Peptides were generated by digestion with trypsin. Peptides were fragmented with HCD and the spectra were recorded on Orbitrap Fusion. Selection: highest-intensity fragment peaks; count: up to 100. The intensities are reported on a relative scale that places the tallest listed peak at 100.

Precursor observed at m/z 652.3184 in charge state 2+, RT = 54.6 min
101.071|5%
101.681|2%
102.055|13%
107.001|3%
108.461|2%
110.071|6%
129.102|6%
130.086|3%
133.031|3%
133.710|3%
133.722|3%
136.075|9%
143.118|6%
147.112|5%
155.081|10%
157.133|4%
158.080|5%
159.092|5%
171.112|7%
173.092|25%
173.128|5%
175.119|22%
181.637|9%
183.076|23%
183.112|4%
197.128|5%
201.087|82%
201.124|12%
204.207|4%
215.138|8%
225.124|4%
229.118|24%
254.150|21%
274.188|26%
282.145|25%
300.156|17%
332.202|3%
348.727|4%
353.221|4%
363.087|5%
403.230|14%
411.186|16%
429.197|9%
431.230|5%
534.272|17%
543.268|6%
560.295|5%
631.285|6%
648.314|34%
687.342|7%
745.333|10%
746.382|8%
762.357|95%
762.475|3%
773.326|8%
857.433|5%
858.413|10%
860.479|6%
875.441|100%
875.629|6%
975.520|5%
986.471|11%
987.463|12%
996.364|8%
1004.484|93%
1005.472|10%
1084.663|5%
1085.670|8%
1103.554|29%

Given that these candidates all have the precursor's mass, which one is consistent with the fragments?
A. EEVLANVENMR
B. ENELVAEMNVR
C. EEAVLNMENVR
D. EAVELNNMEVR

Candidate D.

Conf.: 99%
Ions assigned: 102.055 -> a1 | 143.118 -> internal AV-CO | 171.112 -> internal AV | 173.092 -> a2 | 175.119 -> y1 | 183.076 -> b2-H2O | 201.087 -> b2 | 201.124 -> internal VE-CO | 229.118 -> internal VE | 274.188 -> y2 | 282.145 -> b3-H2O | 300.156 -> b3 | 403.230 -> y3 | 411.186 -> b4-H2O | 429.197 -> b4 | 534.272 -> y4 | 631.285 -> y5-NH3 | 648.314 -> y5 | 745.333 -> y6-NH3 | 762.357 -> y6 | 857.433 -> y7-H2O | 858.413 -> y7-NH3 | 875.441 -> y7 | 986.471 -> y8-H2O | 987.463 -> y8-NH3 | 1004.484 -> y8 | 1103.554 -> y9